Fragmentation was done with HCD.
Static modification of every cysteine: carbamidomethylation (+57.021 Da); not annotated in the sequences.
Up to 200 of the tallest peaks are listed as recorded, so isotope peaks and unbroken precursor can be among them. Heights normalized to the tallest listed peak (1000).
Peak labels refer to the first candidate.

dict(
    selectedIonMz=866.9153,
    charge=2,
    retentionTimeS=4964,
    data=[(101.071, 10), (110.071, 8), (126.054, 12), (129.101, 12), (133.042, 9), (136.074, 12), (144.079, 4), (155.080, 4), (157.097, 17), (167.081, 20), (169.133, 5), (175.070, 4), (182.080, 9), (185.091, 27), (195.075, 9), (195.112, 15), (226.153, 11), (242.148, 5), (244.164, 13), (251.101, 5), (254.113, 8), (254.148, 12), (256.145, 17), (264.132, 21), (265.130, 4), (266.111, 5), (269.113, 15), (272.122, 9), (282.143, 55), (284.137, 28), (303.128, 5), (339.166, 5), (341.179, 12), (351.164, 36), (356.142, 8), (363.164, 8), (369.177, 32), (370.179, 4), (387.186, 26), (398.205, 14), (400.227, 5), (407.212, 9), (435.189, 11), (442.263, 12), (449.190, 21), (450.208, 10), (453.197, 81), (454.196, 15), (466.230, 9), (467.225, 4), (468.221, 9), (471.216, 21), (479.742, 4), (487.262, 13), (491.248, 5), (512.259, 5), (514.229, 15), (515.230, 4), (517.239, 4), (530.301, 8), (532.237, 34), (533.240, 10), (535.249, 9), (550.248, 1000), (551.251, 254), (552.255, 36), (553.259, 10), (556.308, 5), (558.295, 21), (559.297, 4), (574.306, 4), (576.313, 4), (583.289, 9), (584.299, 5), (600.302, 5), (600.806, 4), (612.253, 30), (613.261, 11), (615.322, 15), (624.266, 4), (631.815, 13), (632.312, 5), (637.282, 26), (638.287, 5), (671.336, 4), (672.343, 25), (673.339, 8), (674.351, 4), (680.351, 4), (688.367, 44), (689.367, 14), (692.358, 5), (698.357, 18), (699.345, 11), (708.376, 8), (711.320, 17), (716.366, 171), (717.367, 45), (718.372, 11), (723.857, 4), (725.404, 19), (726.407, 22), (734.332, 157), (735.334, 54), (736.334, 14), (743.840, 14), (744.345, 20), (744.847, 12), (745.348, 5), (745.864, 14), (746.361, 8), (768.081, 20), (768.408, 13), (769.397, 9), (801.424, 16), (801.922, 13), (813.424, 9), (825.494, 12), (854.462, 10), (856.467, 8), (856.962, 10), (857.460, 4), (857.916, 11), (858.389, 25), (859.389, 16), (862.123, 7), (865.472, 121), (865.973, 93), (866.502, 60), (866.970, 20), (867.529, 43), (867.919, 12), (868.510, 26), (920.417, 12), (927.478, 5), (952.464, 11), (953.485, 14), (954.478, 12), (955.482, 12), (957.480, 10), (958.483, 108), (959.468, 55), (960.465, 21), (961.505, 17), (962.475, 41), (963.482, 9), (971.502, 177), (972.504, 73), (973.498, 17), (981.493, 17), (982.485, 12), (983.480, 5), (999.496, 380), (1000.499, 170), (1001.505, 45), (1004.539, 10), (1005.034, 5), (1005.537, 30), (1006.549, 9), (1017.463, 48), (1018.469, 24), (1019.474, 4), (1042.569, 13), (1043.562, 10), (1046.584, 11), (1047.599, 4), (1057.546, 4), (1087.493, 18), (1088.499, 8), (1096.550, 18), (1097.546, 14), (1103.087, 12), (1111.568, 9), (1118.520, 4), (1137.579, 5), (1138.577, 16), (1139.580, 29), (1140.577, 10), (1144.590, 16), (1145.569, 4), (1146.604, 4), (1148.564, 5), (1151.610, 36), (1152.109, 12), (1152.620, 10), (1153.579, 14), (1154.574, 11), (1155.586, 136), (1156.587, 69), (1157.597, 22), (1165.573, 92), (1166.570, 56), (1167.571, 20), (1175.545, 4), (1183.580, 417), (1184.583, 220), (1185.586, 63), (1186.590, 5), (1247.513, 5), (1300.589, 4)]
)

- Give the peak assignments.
  182.080: y1, 269.113: y2, 356.142: y3, 453.197: y4, 550.248: y5, 637.282: y6, 734.332: y7, 920.417: y8, 1017.463: y9, 1118.520: y10, 1175.545: y11, 400.227: b4, 487.262: b5, 558.295: b6, 615.322: b7, 716.366: b8, 813.424: b9, 407.212: b9(2+), 999.496: b10, 1096.550: b11, 1183.580: b12, 251.101: y2-18, 435.189: y4-18, 532.237: y5-18, 698.357: b8-18, 699.345: b8-17, 398.205: b9-18(2+), 981.493: b10-18, 491.248: b10-18(2+), 1165.573: b12-18, 583.289: b12-18(2+), 631.815: b13-18(2+), 723.857: b15-18(2+), 530.301: a6, 688.367: a8, 971.502: a10, 1155.586: a12, 857.916: prec-18(2+), 157.097: internal PS-28, 167.081: internal PS-18, 175.070: internal SS, 185.091: internal PS, 195.112: internal PP, 254.113: internal PSS-18, 256.145: internal PW-28, 264.132: internal PSP-18, 272.122: internal PSS, 282.143: internal PSP, 284.137: internal PW, 369.177: internal SPPS, 466.230: internal PSPPS, 468.221: internal PWPS, 553.259: internal PSPPSS, 136.074: Imm-Y, 370.179: internal SPPS 13C, 454.196: y4 13C, 533.240: y5-18 13C, 551.251: y5 13C, 552.255: y5 13C2, 559.297: b6 13C, 632.312: b13-18(2+) 13C, 638.287: y6 13C, 689.367: a8 13C, 717.367: b8 13C, 718.372: b8 13C2, 735.334: y7 13C, 736.334: y7 13C2, 972.504: a10 13C, 1000.499: b10 13C, 1001.505: b10 13C2, 1018.469: y9 13C, 1019.474: y9 13C2, 1097.546: b11 13C, 1156.587: a12 13C, 1157.597: a12 13C2, 1166.570: b12-18 13C, 1167.571: b12-18 13C2, 1184.583: b12 13C, 1185.586: b12 13C2, 1186.590: b12 13C3

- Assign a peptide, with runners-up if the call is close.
  RATASAGTPWPSPPSSY
P(correct): 99%

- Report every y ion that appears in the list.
  y1, y2, y3, y4, y5, y6, y7, y8, y9, y10 and y11.